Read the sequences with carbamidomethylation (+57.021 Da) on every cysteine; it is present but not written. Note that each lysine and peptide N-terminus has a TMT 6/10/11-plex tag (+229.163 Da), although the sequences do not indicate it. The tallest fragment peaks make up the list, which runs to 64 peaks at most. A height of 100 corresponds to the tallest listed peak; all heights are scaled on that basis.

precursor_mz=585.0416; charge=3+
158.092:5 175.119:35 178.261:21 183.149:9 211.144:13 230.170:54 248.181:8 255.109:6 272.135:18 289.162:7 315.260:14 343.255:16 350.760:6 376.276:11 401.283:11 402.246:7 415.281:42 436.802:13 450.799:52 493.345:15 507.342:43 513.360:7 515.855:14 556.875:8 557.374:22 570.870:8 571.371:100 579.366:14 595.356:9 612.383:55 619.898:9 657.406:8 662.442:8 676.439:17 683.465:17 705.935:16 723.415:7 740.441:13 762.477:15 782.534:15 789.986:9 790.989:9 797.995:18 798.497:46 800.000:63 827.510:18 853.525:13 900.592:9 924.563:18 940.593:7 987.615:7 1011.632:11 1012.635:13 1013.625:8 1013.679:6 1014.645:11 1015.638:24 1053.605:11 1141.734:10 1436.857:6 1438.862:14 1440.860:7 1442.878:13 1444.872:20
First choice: LKEALQPLINR (0.99)
Modifications: only the fixed ones
Molecular formula: C74[13C]8H143N19[15N]2O20
Error: +0.1 ppm
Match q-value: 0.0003
Precursor neutral mass: 1752.103 Da
Order not fixed by the main ion series: none
Annotation: 175.119 (y1), 289.162 (y2), 402.246 (y3), 612.383 (y5), 740.441 (y6), 853.525 (y7), 924.563 (y8), 1053.605 (y9), 705.935 (y10^2+), 343.255 (b1), 350.760 (b2^2+), 415.281 (b3^2+), 900.592 (b4), 450.799 (b4^2+), 1013.679 (b5), 507.342 (b5^2+), 1141.734 (b6), 571.371 (b6^2+), 619.898 (b7^2+), 676.439 (b8^2+), 158.092 (y1-NH3), 272.135 (y2-NH3), 595.356 (y5-NH3), 723.415 (y6-NH3), 315.260 (a1), 579.366 (precursor-NH3^3+), 183.149 (int PL-CO), 211.144 (int PL), 230.170 (cleaved tag)
Probable second peptide in the scan: LGIIGVVNR, charge 2, m/z 585.38; its peaks: 513.360 (b3), 657.406 (y6), 683.465 (b5), 782.534 (b6), 827.510 (y8)

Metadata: The biological material was derived from Cricetulus griseus. Recorded for this sample: tmt channels: CHO-K1-IgG cells, CHL-YN-IgG cells, lung tissue (triplicates); fraction: 23. Protease: trypsin. Instrument and fragmentation method: Orbitrap Fusion Lumos, HCD.